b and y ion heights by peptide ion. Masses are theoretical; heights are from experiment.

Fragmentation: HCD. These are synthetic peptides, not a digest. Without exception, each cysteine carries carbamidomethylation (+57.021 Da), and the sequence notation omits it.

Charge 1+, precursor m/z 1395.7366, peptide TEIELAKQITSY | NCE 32
231.10; 25 b(2)
344.18; 25 b(3)
473.22; 64 b(4)
586.31; 37 b(5)
657.35; 43 b(6)
739.40; 39 y(6)
785.44; 13 b(7)
810.44; 15 y(7)
913.50; 100 b(8)
923.52; 8 y(8)
1026.58; 49 b(9)
1052.56; 5 y(9)
1127.63; 12 b(10)
1214.66; 4 b(11)

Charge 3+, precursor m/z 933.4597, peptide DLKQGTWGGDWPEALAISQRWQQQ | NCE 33
147.08; 62 y(1)
229.12; 5 b(2)
275.14; 29 y(2)
357.21; 9 b(3)
403.19; 8 y(3)
472.24; 3 b(9)++
480.74; 2 y(7)++
485.27; 17 b(4)
529.75; 1 b(10)++
537.28; 2 y(8)++
542.29; 4 b(5)
589.27; 6 y(4)
622.79; 5 b(11)++
643.34; 7 b(6)
671.31; 5 b(12)++
735.84; 7 b(13)++
745.37; 29 y(5)
771.35; 16 b(14)++
777.90; 3 y(13)++
827.90; 4 b(15)++
829.42; 7 b(7)
863.42; 5 b(16)++
873.43; 33 y(6)
886.44; 2 b(8)
943.46; 26 b(9)
960.46; 100 y(7)
1058.49; 21 b(10)
1073.55; 54 y(8)
1105.55; 5 b(20)++
1144.59; 46 y(9)
1198.59; 4 b(21)++
1244.57; 15 b(11)
1257.67; 11 y(10)
1262.62; 2 b(22)++
1326.65; 2 b(23)++
1328.71; 5 y(11)

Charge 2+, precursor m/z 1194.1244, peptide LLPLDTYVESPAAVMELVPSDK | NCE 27
147.11; 1 y(1)
227.18; 3 b(2)
324.23; 4 b(3)
349.17; 2 y(3)
437.31; 1 b(4)
446.22; 86 y(4)
545.29; 12 y(5)
552.34; 2 b(5)
653.39; 5 b(6)
658.38; 5 y(6)
787.42; 5 y(7)
816.45; 9 b(7)
915.52; 10 b(8)
918.46; 8 y(8)
1017.53; 6 y(9)
1044.56; 6 b(9)
1081.04; 25 y(20)++
1088.57; 6 y(10)
1131.59; 15 b(10)
1137.58; 2 y(21)++
1159.60; 1 y(11)
1256.66; 100 y(12)
1343.69; 20 y(13)
1370.72; 2 b(13)
1469.79; 1 b(14)
1472.73; 20 y(14)
1571.80; 15 y(15)
1734.86; 6 y(16)
1835.91; 4 y(17)
1942.02; 2 b(18)
1950.94; 3 y(18)

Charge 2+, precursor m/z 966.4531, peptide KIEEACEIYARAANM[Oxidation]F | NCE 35
166.09; 19 y(1)
242.19; 69 b(2)
313.12; 44 y(2)
371.23; 81 b(3)
427.16; 19 y(3)
500.27; 37 b(4)
571.31; 37 b(5)
682.34; 12 b(11)++
725.34; 37 y(6)
731.34; 19 b(6)
753.37; 12 b(13)++
796.38; 75 y(7)
810.40; 31 b(14)++
860.38; 37 b(7)
959.44; 100 y(8)
973.47; 44 b(8)
1072.52; 44 y(9)
1201.57; 31 y(10)
1207.57; 12 b(10)
1361.60; 31 y(11)
1432.63; 12 y(12)

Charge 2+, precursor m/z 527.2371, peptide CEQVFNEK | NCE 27
147.11; 13 y(1)
276.16; 13 y(2)
290.08; 65 b(2)
382.70; 3 y(6)++
390.20; 33 y(3)
418.14; 50 b(3)
517.21; 19 b(4)
537.27; 97 y(4)
636.34; 67 y(5)
664.28; 4 b(5)
764.39; 100 y(6)
778.32; 2 b(6)
893.44; 22 y(7)
907.36; 2 b(7)

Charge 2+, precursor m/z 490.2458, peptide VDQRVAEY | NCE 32
182.08; 94 y(1)
215.10; 21 b(2)
250.13; 3 b(4)++
299.67; 3 b(5)++
311.12; 3 y(2)
335.19; 3 b(6)++
343.16; 2 b(3)
382.16; 1 y(3)
499.26; 35 b(4)
598.33; 21 b(5)
637.33; 15 y(5)
669.37; 57 b(6)
765.39; 93 y(6)
798.41; 77 b(7)
880.42; 100 y(7)

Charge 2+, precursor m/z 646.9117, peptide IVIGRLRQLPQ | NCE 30
147.08; 36 y(1)
213.16; 19 b(2)
244.13; 100 y(2)
326.24; 3 b(3)
357.21; 4 y(3)
404.78; 6 b(7)++
468.81; 12 b(8)++
525.35; 21 b(9)++
539.37; 6 b(5)
540.84; 6 y(9)++
573.88; 12 b(10)++
641.37; 4 y(5)
754.46; 8 y(6)
808.55; 4 b(7)

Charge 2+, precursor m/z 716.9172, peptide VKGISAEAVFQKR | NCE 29
175.12; 27 y(1)
228.17; 20 b(2)
285.19; 7 b(3)
398.28; 10 b(4)
431.27; 4 y(3)
518.28; 6 y(9)++
578.34; 14 y(4)
603.34; 47 y(11)++
667.38; 57 y(12)++
677.41; 10 y(5)
748.45; 18 y(6)
756.43; 6 b(8)
855.49; 5 b(9)
877.49; 21 y(7)
948.53; 25 y(8)
1035.56; 100 y(9)
1148.64; 9 y(10)
1205.66; 74 y(11)

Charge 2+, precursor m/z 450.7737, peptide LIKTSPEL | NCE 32
132.10; 100 y(1)
227.18; 21 b(2)
261.14; 4 y(2)
320.71; 6 b(6)++
355.27; 5 b(3)
358.20; 54 y(3)
445.23; 21 y(4)
456.32; 13 b(4)
543.35; 30 b(5)
546.28; 2 y(5)
640.40; 5 b(6)
674.37; 97 y(6)
769.45; 26 b(7)
787.46; 30 y(7)

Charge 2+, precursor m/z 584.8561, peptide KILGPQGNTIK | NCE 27
147.11; 11 y(1)
242.19; 13 b(2)
260.20; 3 y(2)
355.27; 14 b(3)
361.24; 1 y(3)
379.21; 7 y(7)++
407.72; 3 y(8)++
412.29; 4 b(4)
455.26; 6 b(9)++
464.27; 10 y(9)++
520.81; 3 y(10)++
532.31; 6 y(5)
637.40; 2 b(6)
660.37; 1 y(6)
757.42; 23 y(7)
808.47; 2 b(8)
814.44; 59 y(8)
909.52; 13 b(9)
927.53; 100 y(9)
1022.60; 13 b(10)
1040.61; 28 y(10)

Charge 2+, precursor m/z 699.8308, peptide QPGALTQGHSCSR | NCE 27
175.12; 7 y(1)
226.12; 6 b(2)
262.15; 5 y(2)
354.18; 4 b(4)
422.18; 11 y(3)
466.70; 28 y(8)++
509.21; 35 y(4)
523.25; 20 y(9)++
558.76; 6 y(10)++
568.31; 4 b(6)
587.28; 39 y(11)++
635.80; 42 y(12)++
646.27; 26 y(5)
703.29; 77 y(6)
831.35; 53 y(7)
932.40; 100 y(8)
1045.48; 34 y(9)
1116.52; 5 y(10)
1173.54; 43 y(11)

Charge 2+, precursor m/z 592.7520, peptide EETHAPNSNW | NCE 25
205.10; 99 y(1)
259.09; 8 b(2)
319.14; 31 y(2)
360.14; 1 b(3)
390.17; 3 b(7)++
406.17; 9 y(3)
413.19; 3 y(7)++
433.69; 5 b(8)++
490.71; 11 b(9)++
497.20; 13 b(4)
520.22; 2 y(4)
568.24; 68 b(5)
617.27; 14 y(5)
665.29; 2 b(6)
688.30; 4 y(6)
779.33; 25 b(7)
825.36; 2 y(7)
866.36; 32 b(8)
926.41; 10 y(8)
980.41; 100 b(9)

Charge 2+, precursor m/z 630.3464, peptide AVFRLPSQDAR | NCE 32
171.11; 4 b(2)
175.12; 9 y(1)
246.16; 100 y(2)
474.28; 7 b(4)
587.37; 4 b(5)
673.33; 17 y(6)
771.45; 1 b(7)
786.41; 8 y(7)
899.51; 2 b(8)
1014.54; 59 b(9)
1085.57; 2 b(10)

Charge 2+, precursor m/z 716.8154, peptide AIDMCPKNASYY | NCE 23
182.08; 54 y(1)
185.13; 25 b(2)
300.16; 51 b(3)
345.14; 78 y(2)
431.20; 15 b(4)
432.18; 7 y(3)
465.71; 2 b(8)++
501.23; 8 b(9)++
501.72; 5 y(8)++
503.21; 2 y(4)
544.75; 14 b(10)++
567.24; 4 y(9)++
591.23; 34 b(5)
624.75; 3 y(10)++
626.28; 19 b(11)++
681.30; 2 y(11)++
745.35; 5 y(6)
816.37; 2 b(7)
842.40; 100 y(7)
930.42; 6 b(8)
1001.45; 25 b(9)
1002.43; 54 y(8)
1088.49; 100 b(10)
1133.48; 18 y(9)
1248.50; 60 y(10)
1251.55; 37 b(11)